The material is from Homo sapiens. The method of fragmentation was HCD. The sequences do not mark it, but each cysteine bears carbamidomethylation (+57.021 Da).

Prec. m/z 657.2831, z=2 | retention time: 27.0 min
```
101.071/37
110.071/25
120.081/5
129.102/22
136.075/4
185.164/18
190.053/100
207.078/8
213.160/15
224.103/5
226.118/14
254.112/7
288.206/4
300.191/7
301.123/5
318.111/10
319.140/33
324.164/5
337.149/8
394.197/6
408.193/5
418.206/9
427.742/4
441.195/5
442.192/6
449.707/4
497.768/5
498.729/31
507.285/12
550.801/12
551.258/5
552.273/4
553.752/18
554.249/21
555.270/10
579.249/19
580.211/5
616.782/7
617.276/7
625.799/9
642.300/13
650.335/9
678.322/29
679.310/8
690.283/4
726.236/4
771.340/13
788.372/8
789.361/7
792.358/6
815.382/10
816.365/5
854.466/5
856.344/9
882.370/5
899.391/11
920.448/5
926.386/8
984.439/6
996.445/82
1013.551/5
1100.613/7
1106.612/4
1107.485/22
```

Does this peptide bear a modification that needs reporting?
Yes, the peptide is modified: acetylation on the N-terminus and oxidation on M1.

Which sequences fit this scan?
(+42.01)-M(+15.99)QPQESHVHY (very high)

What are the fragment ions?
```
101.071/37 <immonium Q>
110.071/25 <immonium H>
120.081/5 <?>
129.102/22 <?>
136.075/4 <immonium Y>
185.164/18 <?>
190.053/100 <b1>
207.078/8 <?>
213.160/15 <?>
224.103/5 <?>
226.118/14 <int QP>
254.112/7 <b2-CH4SO>
288.206/4 <?>
300.191/7 <?>
301.123/5 <?>
318.111/10 <b2>
319.140/33 <y2>
324.164/5 <int SHV>
337.149/8 <?>
394.197/6 <?>
408.193/5 <?>
418.206/9 <y3>
427.742/4 <?>
441.195/5 <y7-H2O²⁺>
442.192/6 <int PQES>
449.707/4 <?>
497.768/5 <?>
498.729/31 <y8²⁺>
507.285/12 <?>
550.801/12 <?>
551.258/5 <?>
552.273/4 <?>
553.752/18 <y9-H2O²⁺>
554.249/21 <y9-NH3²⁺>
555.270/10 <y4>
579.249/19 <int PQESH>
580.211/5 <?>
616.782/7 <?>
617.276/7 <?>
625.799/9 <?>
642.300/13 <y5>
650.335/9 <?>
678.322/29 <int PQESHV>
679.310/8 <?>
690.283/4 <?>
726.236/4 <?>
771.340/13 <y6>
788.372/8 <?>
789.361/7 <?>
792.358/6 <?>
815.382/10 <?>
816.365/5 <?>
854.466/5 <?>
856.344/9 <?>
882.370/5 <y7-NH3>
899.391/11 <y7>
920.448/5 <?>
926.386/8 <?>
984.439/6 <?>
996.445/82 <y8>
1013.551/5 <?>
1100.613/7 <?>
1106.612/4 <?>
1107.485/22 <y9-NH3>
```